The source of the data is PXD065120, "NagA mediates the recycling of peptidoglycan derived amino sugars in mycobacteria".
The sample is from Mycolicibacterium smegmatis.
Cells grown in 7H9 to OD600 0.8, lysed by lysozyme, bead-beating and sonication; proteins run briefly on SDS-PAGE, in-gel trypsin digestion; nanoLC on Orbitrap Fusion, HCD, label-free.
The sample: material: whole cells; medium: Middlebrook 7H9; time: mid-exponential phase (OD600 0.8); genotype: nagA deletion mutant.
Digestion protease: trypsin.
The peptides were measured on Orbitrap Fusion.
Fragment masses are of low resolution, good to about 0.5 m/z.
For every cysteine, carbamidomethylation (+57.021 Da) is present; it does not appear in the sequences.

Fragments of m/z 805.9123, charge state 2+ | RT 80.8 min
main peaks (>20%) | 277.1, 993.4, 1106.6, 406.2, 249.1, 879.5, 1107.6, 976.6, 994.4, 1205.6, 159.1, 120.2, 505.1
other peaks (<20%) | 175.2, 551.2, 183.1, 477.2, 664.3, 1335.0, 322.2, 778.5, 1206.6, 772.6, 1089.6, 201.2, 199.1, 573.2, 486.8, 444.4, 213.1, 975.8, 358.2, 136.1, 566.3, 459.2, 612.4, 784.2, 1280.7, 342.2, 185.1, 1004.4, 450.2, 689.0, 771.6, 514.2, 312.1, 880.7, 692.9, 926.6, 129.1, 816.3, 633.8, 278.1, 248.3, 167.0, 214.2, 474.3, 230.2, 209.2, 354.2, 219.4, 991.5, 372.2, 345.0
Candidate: FEEVINTNLTGAFR
Match probability: 0.99
Chemical formula: C72H111N19O23
Calculated mass: 1609.8100 Da
Share of listed intensity explained: 60%
Cleavages seen: 11 of 13
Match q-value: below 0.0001
Residues whose order the peaks leave open: F1-E2, G11-A12
Fragment matches: 277.1 -> b2, 993.4 -> y9, 1106.6 -> y10, 406.2 -> b3, 249.1 -> a2, 879.5 -> y8, 1107.6 -> y10 isotope, 976.6 -> y9-NH3, 994.4 -> y9 isotope, 1205.6 -> y11, 505.1 -> b4, 175.2 -> y1, 551.2 -> y5, 477.2 -> a4, 664.3 -> y6, 322.2 -> y2, 778.5 -> y7, 1206.6 -> y11 isotope, 1089.6 -> y10-NH3, 450.2 -> y4, 880.7 -> y8 isotope